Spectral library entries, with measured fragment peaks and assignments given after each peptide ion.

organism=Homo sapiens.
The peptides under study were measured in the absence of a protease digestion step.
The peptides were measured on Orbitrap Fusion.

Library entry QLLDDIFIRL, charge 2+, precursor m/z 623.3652
86.0948 / 75 "L/I immonium"
120.0806 / 37 "F immonium"
133.0861 / 10
134.9470 / 10
139.4288 / 10
149.6464 / 11
173.4814 / 64
196.1451 / 50
197.1290 / 42
202.3286 / 12
214.1558 / 57 "a2"
224.1398 / 26 "b2-H2O"
229.2018 / 14
233.1650 / 21
251.1258 / 22
276.3379 / 14
281.1364 / 36
288.2042 / 40 "y2"
335.1479 / 18
344.1464 / 37 "LDD internal"
353.1553 / 21
365.1226 / 31
365.1577 / 87
365.1942 / 31
367.1713 / 23
368.8777 / 17
401.2873 / 25 "y3"
401.3148 / 17
548.3575 / 113 "y4"
557.8197 / 40 "b9++"
565.0414 / 19
598.3692 / 40
646.3577 / 19
661.4410 / 109 "y5"
706.4420 / 26
762.4924 / 22
776.4673 / 60 "y6"
891.4974 / 190 "y7"
1004.5825 / 193 "y8"
1227.7140 / 392
1245.7239 / 999 "precursor"
Assignment confidence: secure, 99%

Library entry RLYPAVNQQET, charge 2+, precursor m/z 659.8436
129.1020 / 18
146.5112 / 18
146.5346 / 21
146.5422 / 24
146.5498 / 23
146.5574 / 31
146.5650 / 32
146.5722 / 31
146.5803 / 49
146.5879 / 54
146.5955 / 96
146.6036 / 146
146.6213 / 178
146.6294 / 126
146.6370 / 61
146.6446 / 48
146.6522 / 34
146.6603 / 29
146.6675 / 33
146.6751 / 29
146.6828 / 28
146.6904 / 25
146.6985 / 22
146.7061 / 28
146.7137 / 18
166.0529 / 43
214.1176 / 17
231.0975 / 40 "y2-H2O"
240.0977 / 15
270.1927 / 25 "b2"
309.3373 / 15
324.5605 / 16
354.1424 / 16
355.8438 / 15
433.2562 / 119 "b3"
434.3531 / 15
470.7275 / 20
471.7605 / 19 "b8++"
556.3212 / 22
573.3521 / 41 "a5"
601.3468 / 136 "b5"
619.2697 / 31 "y5"
619.8334 / 18
620.6788 / 18
649.2982 / 19
655.3959 / 21
672.4207 / 124 "a6"
700.4155 / 220 "b6"
786.4644 / 39 "a7"
797.4402 / 27
814.4558 / 107 "b7"
831.4859 / 24
854.7285 / 22
886.4280 / 83 "y8"
887.4189 / 33
896.9229 / 21
897.4144 / 26
897.9052 / 32
914.5207 / 48 "a8"
942.5138 / 60 "b8"
1070.5730 / 84 "b9"
1199.6187 / 276 "b10"
1300.6687 / 169
1318.6754 / 999 "precursor"
Assignment confidence: secure, 99%